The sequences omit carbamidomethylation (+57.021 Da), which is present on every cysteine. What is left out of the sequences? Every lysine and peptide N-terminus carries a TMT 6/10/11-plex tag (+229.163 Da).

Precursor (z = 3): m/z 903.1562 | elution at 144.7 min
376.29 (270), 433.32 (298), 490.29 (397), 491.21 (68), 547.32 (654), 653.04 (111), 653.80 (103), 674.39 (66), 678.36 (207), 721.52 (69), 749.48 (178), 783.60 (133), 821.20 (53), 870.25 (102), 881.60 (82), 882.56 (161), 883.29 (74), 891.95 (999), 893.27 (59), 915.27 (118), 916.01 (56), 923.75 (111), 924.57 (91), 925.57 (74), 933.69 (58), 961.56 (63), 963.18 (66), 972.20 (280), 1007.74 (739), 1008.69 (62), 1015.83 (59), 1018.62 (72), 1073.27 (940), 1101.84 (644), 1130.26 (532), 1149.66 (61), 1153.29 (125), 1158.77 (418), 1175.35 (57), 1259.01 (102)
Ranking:
1. M[+15.9949]TIVTN[+0.9840]AGGPGVLTTDALAMGGGK | 0.50
2. MTIVTN[+0.9840]AGGP[+15.9949]GVLTTDALAMGGGK | 0.20
3. MTIVTN[+0.9840]AGGPGVLTTDALAM[+15.9949]GGGK | 0.05
Measured neutral mass: 2706.447 Da
Matched peaks (first sequence): 376.29 is y1, 433.32 is y2, 490.29 is y3, 547.32 is y4, 678.36 is y5, 749.48 is y6, 933.69 is y8, 1149.66 is y10, 923.75 is b17^2, 1015.83 is b19^2, 491.21 is y3 M+1

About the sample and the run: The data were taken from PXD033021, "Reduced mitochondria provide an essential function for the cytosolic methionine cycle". This sample is of Paratrimastix pyriformis origin. Experimental condition: material: cells; tmt channels: differential centrifugation subcellular fractions (LOPIT). The enzyme used for digestion was trypsin. Which instrument and fragmentation? Orbitrap Fusion and CID. Fragment tolerance: 0.5 m/z.